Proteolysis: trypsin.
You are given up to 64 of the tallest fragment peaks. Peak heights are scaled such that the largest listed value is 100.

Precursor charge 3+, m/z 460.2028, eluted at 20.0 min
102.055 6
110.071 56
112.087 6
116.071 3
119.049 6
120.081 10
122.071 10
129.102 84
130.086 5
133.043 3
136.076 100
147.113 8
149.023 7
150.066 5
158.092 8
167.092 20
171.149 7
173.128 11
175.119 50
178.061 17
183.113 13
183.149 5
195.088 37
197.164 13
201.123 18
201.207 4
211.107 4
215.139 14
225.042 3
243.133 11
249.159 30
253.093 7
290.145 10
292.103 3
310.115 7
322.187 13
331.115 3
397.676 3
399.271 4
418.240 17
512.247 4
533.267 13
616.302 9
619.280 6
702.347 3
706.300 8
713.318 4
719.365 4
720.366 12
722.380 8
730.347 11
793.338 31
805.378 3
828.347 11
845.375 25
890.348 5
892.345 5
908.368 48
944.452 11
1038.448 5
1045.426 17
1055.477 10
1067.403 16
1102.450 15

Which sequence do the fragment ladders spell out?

For the precursor at m/z 460.2028 in charge state 3+, the neutral mass is 1377.587 Da.

Start at 19.018 (water plus a proton) and follow the y series from the C-terminus:
y1 175.119: +156.101 = R
y2 322.187: +147.068 = F
y4 619.280: +297.093 = a gap consistent with C(+57.02) + H
y5 706.300: +87.020 = S
y6 793.338: +87.038 = S
y7 908.368: +115.030 = D
y8 1045.426: +137.058 = H
y9 1102.450: +57.024 = G
What remains between the final y ion and the whole peptide (MH+)? 276.14 = a gap consistent with L/I + Y

That gives (276.14 Da)GHDSS(297.093 Da)FR; these steps do not settle the rest.

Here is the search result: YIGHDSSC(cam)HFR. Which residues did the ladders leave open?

276.14 = YI (calculated 276.147)
297.093 = C(cam)H (calculated 297.090)
Whole peptide: calculated 1377.588 Da, measured 1377.587.

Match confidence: 99%
Assigned peaks:
ion	m/z
immonium Y	136.076
immonium H	110.071
y1	175.119
y7	908.368
int(GH)	195.088
y6	793.338
a2	249.159
int(GH-28)	167.092
y8	1045.426
y9	1102.450
y2	322.187
immonium F	120.081
y5	706.300
y1-17	158.092
int(HD)	253.093
int(GHD)	310.115
y4	619.280
immonium R-17	112.087
y7-18	890.348
immonium C(cam)	133.043